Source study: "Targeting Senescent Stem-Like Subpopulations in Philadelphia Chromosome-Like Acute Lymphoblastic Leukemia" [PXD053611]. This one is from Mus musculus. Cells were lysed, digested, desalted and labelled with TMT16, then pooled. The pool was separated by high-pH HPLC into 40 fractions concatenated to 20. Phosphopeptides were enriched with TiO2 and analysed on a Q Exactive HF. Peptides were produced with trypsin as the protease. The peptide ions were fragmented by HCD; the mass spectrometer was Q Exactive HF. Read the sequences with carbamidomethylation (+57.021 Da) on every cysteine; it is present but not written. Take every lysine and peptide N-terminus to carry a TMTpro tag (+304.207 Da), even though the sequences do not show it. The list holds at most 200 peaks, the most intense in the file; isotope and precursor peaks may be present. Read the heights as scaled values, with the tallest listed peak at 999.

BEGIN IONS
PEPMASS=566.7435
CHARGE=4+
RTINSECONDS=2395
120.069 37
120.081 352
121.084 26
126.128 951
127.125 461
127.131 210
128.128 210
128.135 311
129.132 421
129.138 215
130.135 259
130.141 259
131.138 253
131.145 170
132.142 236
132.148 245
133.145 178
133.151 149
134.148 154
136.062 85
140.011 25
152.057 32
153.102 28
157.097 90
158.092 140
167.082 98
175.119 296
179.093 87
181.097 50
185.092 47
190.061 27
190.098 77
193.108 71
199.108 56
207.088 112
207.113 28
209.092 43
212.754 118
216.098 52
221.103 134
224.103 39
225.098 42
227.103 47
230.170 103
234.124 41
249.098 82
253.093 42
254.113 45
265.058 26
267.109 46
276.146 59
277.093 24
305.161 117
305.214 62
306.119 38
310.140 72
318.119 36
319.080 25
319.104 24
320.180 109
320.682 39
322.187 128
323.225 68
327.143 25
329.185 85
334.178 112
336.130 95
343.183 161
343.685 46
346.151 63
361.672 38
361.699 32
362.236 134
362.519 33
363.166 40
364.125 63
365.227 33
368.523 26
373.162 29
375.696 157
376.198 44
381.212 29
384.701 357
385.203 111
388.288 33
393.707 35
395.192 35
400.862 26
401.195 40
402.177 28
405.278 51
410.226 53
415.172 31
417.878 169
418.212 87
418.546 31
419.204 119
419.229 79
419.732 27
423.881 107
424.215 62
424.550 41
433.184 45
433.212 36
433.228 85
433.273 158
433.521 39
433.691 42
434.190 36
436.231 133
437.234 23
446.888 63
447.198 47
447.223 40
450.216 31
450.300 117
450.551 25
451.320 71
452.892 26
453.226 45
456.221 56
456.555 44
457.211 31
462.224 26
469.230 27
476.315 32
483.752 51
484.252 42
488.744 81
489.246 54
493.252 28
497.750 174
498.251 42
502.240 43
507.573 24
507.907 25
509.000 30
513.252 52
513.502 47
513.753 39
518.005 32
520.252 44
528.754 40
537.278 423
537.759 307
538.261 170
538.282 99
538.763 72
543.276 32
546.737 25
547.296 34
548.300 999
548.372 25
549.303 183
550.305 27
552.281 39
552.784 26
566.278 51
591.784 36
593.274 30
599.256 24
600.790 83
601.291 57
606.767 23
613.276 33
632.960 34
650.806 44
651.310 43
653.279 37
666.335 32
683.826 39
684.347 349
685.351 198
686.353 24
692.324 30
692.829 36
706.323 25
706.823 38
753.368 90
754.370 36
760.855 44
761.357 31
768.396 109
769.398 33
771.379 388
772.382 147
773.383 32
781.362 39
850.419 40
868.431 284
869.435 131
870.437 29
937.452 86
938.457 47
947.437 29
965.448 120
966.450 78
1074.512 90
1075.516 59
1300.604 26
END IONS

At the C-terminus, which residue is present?
Arginine, written R.

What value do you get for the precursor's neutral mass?
With 1.00728 as the proton mass, (m/z − 1.00728) × 4 = 2262.945 Da.

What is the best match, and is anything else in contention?
  GADHT[Phospho]PEHS[Phospho]PSFTNFR | firm, 99%

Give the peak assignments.
548.300: b3, 126.128: reporter ion, 127.125: reporter ion, 537.278: y4, 129.132: reporter ion, 771.379: y6, 384.701: b5-H3PO4++, 120.081: immonium F, 684.347: y5, 128.135: reporter ion, 537.759: y9-H3PO4++, 175.119: y1, 868.431: y7, 130.135: reporter ion, 130.141: reporter ion, 131.138: reporter ion, 132.148: reporter ion, 132.142: reporter ion, 129.138: reporter ion, 127.131: reporter ion, 128.128: reporter ion, 685.351: y5 isotope, 549.303: b3 isotope, 133.145: reporter ion, 497.750: b7-H3PO4++, 131.145: reporter ion, 538.261: y9-H3PO4++ isotope, 343.183: b4++, 433.273: b2, 134.148: reporter ion, 133.151: reporter ion, 772.382: y6 isotope, 158.092: y1-NH3, 362.236: b1, 436.231: y3, 869.435: y7 isotope, 322.187: y2, 419.204: y3-NH3, 305.161: y2-NH3, 334.178: b4-H2O++, 385.203: b5-H3PO4++ isotope, 768.396: b5-H3PO4, 538.282: y4 isotope, 167.082: internal PS-H2O, 1074.512: y9-H3PO4, 753.368: y6-H2O, 157.097: internal PS-CO, 937.452: y8-H3PO4, 433.228: b6-H3PO4++, 249.098: internal EH-H2O, 538.763: y9-H3PO4++ 2nd isotope, 305.214: tag ion, 1075.516: y9-H3PO4 isotope, 199.108: internal PE-CO, 216.098: internal TN, 405.278: a2, 185.092: internal PS, 227.103: internal PE, 938.457: y8-H3PO4 isotope, 343.685: b4++ isotope, 267.109: internal EH, 650.806: y11-H3PO4++, 520.252: y4-NH3, 651.310: y11-H3PO4++ isotope, 209.092: internal PE-H2O, 253.093: internal DH, 498.251: b7-H3PO4++ isotope, 225.098: internal DH-CO, 363.166: internal FTN, 850.419: y7-H2O, 754.370: y6-H2O isotope, 769.398: b5-H3PO4 isotope, 666.335: y5-H2O, 773.383: y6 2nd isotope, 870.437: y7 2nd isotope, 469.230: y8-H3PO4++, 550.305: b3 2nd isotope, 121.084: immonium F isotope, 265.058: internal S[Phospho]P, 1300.604: y11-H3PO4, 546.737: b7++, 319.080: internal HT[Phospho], 686.353: y5 2nd isotope, 437.234: y3 isotope

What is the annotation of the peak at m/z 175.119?
m/z 175.119 is identified as y1, representing the last residue (R), charge 1+.

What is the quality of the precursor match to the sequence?
theoretical_mz=566.7428; error=+1.2 ppm.

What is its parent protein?
Bromodomain adjacent to zinc finger domain protein 1A (Baz1a, O88379), residues 1362 to 1377.